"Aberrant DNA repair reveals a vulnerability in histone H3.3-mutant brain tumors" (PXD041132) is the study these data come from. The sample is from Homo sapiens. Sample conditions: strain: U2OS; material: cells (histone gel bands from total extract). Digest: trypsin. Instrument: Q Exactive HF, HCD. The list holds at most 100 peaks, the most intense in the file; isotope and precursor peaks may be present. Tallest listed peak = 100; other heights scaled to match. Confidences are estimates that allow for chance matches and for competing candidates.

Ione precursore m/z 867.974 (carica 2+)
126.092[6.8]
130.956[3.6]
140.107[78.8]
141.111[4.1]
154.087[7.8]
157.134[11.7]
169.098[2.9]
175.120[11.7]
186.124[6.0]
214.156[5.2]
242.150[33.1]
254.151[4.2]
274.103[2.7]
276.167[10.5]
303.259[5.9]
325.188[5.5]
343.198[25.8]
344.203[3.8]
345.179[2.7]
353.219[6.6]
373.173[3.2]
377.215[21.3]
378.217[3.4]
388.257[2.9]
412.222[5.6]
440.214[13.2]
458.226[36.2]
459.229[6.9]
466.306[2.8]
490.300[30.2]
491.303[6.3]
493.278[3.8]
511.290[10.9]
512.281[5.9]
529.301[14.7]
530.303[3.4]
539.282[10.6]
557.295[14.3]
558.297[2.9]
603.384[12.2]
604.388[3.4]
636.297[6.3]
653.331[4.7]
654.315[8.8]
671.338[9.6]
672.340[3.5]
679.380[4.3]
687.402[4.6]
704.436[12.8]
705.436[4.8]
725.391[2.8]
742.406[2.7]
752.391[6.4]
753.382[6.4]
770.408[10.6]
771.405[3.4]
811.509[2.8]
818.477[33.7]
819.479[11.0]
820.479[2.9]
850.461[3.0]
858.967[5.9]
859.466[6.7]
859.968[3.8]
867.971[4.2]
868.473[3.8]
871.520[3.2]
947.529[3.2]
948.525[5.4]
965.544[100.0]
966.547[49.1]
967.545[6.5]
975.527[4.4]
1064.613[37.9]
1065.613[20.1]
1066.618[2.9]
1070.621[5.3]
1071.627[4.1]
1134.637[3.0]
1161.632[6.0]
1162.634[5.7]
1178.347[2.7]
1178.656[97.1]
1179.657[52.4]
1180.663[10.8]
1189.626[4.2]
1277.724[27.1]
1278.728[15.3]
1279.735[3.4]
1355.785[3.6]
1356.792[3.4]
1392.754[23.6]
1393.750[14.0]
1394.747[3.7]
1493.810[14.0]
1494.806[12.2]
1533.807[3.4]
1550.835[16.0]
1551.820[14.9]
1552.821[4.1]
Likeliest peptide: K[Propionyl]GTDVNVFNTILTTR (probable)
Chemical formula: C76H127N21O25
Share of listed intensity explained: 80%
Bonds covered: 14 of 14
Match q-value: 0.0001
Organism: Homo sapiens
Order not shown by the fragments: none
Fragment ions:
  175.120 y1
  276.167 y2
  377.215 y3
  490.300 y4
  603.384 y5
  704.436 y6
  818.477 y7
  965.544 y8
  1064.613 y9
  1178.656 y10
  1277.724 y11
  1392.754 y12
  1493.810 y13
  1550.835 y14
  242.150 b2
  343.198 b3
  458.226 b4
  557.295 b5
  671.338 b6
  770.408 b7
  687.402 y6-NH3
  947.529 y8-H2O
  948.525 y8-NH3
  1161.632 y10-NH3
  1533.807 y14-NH3
  325.188 b3-H2O
  440.214 b4-H2O
  539.282 b5-H2O
  653.331 b6-H2O
  654.315 b6-NH3
  752.391 b7-H2O
  753.382 b7-NH3
  157.134 a1
  214.156 a2
  529.301 a5
  858.967 prec-H2O(2+)
  867.971 prec(2+)
  274.103 internal GTD
  373.173 internal GTDV
  344.203 b3 isotope
  378.217 y3 isotope
  459.229 b4 isotope
  491.303 y4 isotope
  530.303 a5 isotope
  558.297 b5 isotope
  604.388 y5 isotope
  672.340 b6 isotope
  705.436 y6 isotope
  771.405 b7 isotope
  819.479 y7 isotope
  820.479 y7 2nd isotope
  859.466 prec-H2O(2+) isotope
  859.968 prec-H2O(2+) 2nd isotope
  868.473 prec(2+) isotope
  966.547 y8 isotope
  967.545 y8 2nd isotope
  1065.613 y9 isotope
  1066.618 y9 2nd isotope
  1162.634 y10-NH3 isotope
  1179.657 y10 isotope
  1180.663 y10 2nd isotope
  1278.728 y11 isotope
  1279.735 y11 2nd isotope
  1393.750 y12 isotope
  1394.747 y12 2nd isotope
  1494.806 y13 isotope